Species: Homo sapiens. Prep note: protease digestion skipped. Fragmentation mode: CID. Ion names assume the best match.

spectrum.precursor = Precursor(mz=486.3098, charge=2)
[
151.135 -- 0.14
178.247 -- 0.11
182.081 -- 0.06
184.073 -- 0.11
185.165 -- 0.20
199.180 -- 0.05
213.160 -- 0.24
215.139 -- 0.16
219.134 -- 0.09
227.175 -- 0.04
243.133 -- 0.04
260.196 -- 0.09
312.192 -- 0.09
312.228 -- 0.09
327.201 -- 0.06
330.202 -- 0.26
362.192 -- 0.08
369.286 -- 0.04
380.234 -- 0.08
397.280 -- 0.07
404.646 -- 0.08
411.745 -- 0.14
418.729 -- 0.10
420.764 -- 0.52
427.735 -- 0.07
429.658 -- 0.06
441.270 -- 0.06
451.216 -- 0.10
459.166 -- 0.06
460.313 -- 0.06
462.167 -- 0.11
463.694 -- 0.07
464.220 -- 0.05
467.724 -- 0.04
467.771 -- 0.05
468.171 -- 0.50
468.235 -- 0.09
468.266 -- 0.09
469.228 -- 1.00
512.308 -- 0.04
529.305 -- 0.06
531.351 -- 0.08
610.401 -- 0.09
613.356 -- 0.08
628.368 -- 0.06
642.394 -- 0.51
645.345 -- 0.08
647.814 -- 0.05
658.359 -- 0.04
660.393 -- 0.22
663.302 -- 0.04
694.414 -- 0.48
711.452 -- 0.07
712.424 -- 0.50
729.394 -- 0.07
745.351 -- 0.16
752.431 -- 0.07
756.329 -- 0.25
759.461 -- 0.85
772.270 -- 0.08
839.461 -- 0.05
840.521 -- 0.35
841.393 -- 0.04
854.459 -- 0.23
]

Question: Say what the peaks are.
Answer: y2 260.196; y4 460.313; y5 531.351; y6 660.393; y7 759.461; y7 2+ 380.234; b2 213.160; b3 312.228; b4 441.270; b5 512.308; b6 613.356; b7 712.424; b8 840.521; b8 2+ 420.764; b7-H2O 694.414; a2 185.165

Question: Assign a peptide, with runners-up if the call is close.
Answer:
  VLVEATVKL (0.99)

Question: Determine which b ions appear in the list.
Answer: b2, b3, b4, b5, b6, b7 and b8.

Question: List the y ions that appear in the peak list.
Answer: y2, y4, y5, y6 and y7.